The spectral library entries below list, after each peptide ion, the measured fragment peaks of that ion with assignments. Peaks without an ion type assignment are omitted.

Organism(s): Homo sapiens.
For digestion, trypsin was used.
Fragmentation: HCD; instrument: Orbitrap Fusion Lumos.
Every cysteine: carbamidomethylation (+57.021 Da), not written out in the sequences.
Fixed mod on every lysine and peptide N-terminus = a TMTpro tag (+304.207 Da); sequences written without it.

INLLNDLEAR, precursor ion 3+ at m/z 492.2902
158.09	4	y1-NH3
175.12	12	y1
228.13	6	int(NL)
229.13	3	y2-NH3
230.08	8	int(ND)
243.13	3	int(LE)
246.16	24	y2
305.21	6	cleaved tag
343.16	6	int(LND)
357.19	3	y3-H2O
375.20	9	y3
390.30	6	a1
418.30	20	b1
472.21	5	int(NDLE)
488.28	26	y4
532.34	100	b2
603.31	20	y5
617.43	22	a3
645.43	68	b3
700.33	18	y6-NH3
717.35	66	y6
830.44	13	y7
Conf.: confident

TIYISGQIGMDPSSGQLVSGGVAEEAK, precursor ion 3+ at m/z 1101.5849
273.12	14	int(SGQ)
305.21	12	cleaved tag
406.26	9	b1
451.32	36	y1
457.20	17	int(PSSGQ)
519.35	19	b2
522.36	45	y2
570.29	10	int(PSSGQL)
651.40	32	y3
654.41	8	a3
682.41	37	b3
780.44	34	y4
795.49	63	b4
851.48	65	y5
882.53	22	b5
921.54	9	b6-H2O
939.54	13	b6
950.55	10	y6
1007.57	24	y7
1064.59	42	y8
1067.60	65	b7
1133.61	10	y9-H2O
1151.62	100	y9
1180.69	46	b8
1237.71	26	b9
1250.69	30	y10
1363.78	13	y11
1368.75	24	b10
1483.78	90	b11
1819.98	7	y16
Conf.: confident

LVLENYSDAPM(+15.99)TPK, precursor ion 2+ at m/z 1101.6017
390.30	19	a1
418.30	58	b1
451.32	16	y1
517.37	31	b2
548.37	100	y2
630.45	18	b3
829.51	18	y5-CH4SO
873.54	15	b5
893.51	16	y5
1238.66	22	b8
1309.69	35	b9
Conf.: confident

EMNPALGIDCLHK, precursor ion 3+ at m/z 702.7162
110.07	14	Imm-H
169.10	3	int(PA)
294.69	34	y2++
305.21	9	cleaved tag
339.20	3	int(PALG)
351.24	4	y3++
399.22	3	int(LGID)
431.25	9	y4++
434.26	19	b1
446.17	3	int(GIDC)
451.32	55	y1
488.76	8	y5++
545.31	3	y6++
565.30	15	b2
573.82	7	y7++
588.38	61	y2
630.36	4	y8++
651.35	4	a3
679.34	100	b3
697.05	4	precursor-NH3+++
714.40	6	y10++
714.91	10	y10++ isotope
776.39	5	b4
819.44	7	a5
847.43	42	b5
861.49	11	y4
932.52	4	a6
960.51	21	b6
976.52	36	y5
1017.54	25	b7
1089.60	4	y6
1130.62	6	b8
1146.63	23	y7
1245.65	9	b9
1246.65	10	b9 isotope
1259.71	9	y8
1260.71	11	y8 isotope
1330.75	3	y9
1405.67	4	b10
1406.68	5	b10 isotope
1427.79	6	y10
1428.80	8	y10 isotope
1518.76	3	b11
1519.76	6	b11 isotope
Conf.: confident